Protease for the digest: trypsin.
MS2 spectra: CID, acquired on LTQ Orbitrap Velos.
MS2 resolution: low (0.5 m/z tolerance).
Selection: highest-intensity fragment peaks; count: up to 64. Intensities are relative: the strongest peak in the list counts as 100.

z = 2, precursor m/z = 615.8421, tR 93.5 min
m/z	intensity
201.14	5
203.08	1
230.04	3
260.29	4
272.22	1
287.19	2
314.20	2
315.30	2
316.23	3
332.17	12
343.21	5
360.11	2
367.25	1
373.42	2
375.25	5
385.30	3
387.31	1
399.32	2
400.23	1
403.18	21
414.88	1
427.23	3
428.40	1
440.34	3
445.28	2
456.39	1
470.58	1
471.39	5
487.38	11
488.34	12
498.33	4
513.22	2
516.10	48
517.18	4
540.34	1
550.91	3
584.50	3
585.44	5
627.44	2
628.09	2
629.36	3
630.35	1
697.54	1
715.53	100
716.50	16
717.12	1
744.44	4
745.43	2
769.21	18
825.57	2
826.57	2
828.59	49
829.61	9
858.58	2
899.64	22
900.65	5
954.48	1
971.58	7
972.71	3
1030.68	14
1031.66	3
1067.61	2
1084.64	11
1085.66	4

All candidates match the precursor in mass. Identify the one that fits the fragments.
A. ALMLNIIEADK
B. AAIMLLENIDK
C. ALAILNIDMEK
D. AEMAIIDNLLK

Chosen: D (AEMAIIDNLLK).

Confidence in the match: 0.99
Marked peaks: y2 at 260.29; y3 at 373.42; y4 at 487.38; y6 at 715.53; y7 at 828.59; y8 at 899.64; y9 at 1030.68; y9^2 at 516.10; b2 at 201.14; b3 at 332.17; b4 at 403.18; b6 at 629.36; b7 at 744.44; b9 at 971.58; b10 at 1084.64; y5-H2O at 584.50; y5-NH3 at 585.44; b4-H2O at 385.30; b5-H2O at 498.33; a4 at 375.25; a5 at 488.34; b6+i at 630.35; y6+i at 716.50; b7+i at 745.43; y7+i at 829.61; y8+i at 900.65; b9+i at 972.71; y9+i at 1031.66; b10+i at 1085.66